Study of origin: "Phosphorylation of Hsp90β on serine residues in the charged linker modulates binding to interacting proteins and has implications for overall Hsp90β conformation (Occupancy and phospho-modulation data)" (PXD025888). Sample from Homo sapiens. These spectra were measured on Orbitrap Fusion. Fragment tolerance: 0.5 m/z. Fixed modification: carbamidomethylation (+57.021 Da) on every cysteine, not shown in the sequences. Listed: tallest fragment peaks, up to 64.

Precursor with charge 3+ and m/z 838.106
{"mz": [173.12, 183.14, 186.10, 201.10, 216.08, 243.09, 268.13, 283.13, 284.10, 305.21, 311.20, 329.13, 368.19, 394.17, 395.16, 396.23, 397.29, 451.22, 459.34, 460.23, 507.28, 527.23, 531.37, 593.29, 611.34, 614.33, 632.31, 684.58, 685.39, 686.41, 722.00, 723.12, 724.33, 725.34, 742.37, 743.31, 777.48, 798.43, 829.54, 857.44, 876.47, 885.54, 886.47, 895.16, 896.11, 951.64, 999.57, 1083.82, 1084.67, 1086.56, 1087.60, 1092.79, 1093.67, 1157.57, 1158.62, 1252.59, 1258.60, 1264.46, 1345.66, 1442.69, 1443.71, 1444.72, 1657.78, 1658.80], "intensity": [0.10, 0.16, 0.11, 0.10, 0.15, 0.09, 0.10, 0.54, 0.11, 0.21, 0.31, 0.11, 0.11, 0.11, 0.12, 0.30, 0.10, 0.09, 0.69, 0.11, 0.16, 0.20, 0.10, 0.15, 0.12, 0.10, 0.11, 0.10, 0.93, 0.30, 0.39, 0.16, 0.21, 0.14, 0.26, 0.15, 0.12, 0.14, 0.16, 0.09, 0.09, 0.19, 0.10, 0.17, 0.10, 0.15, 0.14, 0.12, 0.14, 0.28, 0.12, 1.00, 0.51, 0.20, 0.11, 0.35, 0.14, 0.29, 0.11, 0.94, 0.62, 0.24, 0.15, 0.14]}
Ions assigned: 459.34 (y_4), 685.39 (y_6), 798.43 (y_7), 885.54 (y_8), 999.57 (y_9), 1086.56 (y_10), 1157.57 (y_11), 1258.60 (y_12), 1345.66 (y_13), 1442.69 (y_14), 722.00 (y_14 2+), 1657.78 (y_16), 829.54 (y_16 2+), 895.16 (y_17 2+), 951.64 (y_18 2+), 1092.79 (y_21 2+), 201.10 (b_2), 329.13 (b_3), 611.34 (b_6), 724.33 (b_7), 183.14 (b_2-H2O), 311.20 (b_3-H2O), 593.29 (b_6-H2O), 173.12 (a_2), 460.23 (y_4 isotope), 686.41 (y_6 isotope), 886.47 (y_8 isotope), 1087.60 (y_10 isotope), 1158.62 (y_11 isotope), 1443.71 (y_14 isotope), 1658.80 (y_16 isotope)
Sequence: LSQPGQLMSQPSTASNSLPEPAK(+8)K(+8) - almost certain
Modifications: a heavy SILAC label on K23 and a heavy SILAC label on K24; Monoisotopic mass: 2511.2974 Da; Bonds covered: 15 of 23; Protein's organism: Homo sapiens; Precursor neutral mass: 2511.296 Da; Stretches of unproven order: L1-S2, P4-Q6, S9-Q10, P19-E20, P21-K24